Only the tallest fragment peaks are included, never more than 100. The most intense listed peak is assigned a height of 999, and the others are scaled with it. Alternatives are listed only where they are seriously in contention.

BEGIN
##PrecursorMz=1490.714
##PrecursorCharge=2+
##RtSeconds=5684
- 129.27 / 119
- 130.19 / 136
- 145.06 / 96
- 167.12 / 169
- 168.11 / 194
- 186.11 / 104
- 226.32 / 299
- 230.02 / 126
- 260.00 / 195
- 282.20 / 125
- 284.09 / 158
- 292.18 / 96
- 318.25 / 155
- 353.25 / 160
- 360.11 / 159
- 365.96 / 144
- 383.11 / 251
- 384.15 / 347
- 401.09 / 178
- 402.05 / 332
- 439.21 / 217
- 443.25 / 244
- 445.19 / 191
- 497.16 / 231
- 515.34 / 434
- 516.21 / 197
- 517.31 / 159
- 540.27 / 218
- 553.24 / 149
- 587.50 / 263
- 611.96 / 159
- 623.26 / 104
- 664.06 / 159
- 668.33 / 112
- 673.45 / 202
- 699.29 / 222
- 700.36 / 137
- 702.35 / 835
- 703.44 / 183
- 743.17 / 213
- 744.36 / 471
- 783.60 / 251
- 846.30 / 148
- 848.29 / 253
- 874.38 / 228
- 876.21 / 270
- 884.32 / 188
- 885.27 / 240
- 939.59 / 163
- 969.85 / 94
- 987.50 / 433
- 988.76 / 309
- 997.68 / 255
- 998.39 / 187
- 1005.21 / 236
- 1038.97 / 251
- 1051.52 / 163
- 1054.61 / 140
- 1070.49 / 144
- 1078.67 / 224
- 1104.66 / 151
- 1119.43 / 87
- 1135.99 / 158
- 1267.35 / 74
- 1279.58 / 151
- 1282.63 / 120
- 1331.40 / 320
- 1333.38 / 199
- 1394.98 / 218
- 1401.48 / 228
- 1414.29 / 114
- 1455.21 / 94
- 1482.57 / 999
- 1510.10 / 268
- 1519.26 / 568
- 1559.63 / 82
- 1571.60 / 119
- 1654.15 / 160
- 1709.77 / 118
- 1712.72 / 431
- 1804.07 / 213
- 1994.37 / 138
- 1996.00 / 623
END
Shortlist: {"SGDAAIVEMIPGKPMCVETFSDYPPLGR": "90%"}
Mods: none | Intensity explained: 31% | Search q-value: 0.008
Peak assignments:
ion	m/z
b(2)	145.06
b(3)	260.00
b(5)-H2O	384.15
b(5)	402.05
b(6)-H2O	497.16
b(6)	515.34
b(6) iso1	516.21
y(6)	702.35
y(6) iso1	703.44
b(8)	743.17
a(9)	846.30
b(9)	874.38
b(10)	987.50
y(18)-H2O 2+	988.76
y(18) 2+	997.68
y(9)	1051.52
y(20) 2+	1119.43
parent-NH3 2+	1482.57

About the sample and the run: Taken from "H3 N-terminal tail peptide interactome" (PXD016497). The material is from Xenopus laevis. Sample details: material: egg extract; extract: biotinylated H3.3 N-terminal tail peptide pull-down, streptavidin beads. The enzyme used for digestion was trypsin. Run on Orbitrap Fusion, fragmented with HCD. MS2 resolution: low (0.5 m/z tolerance).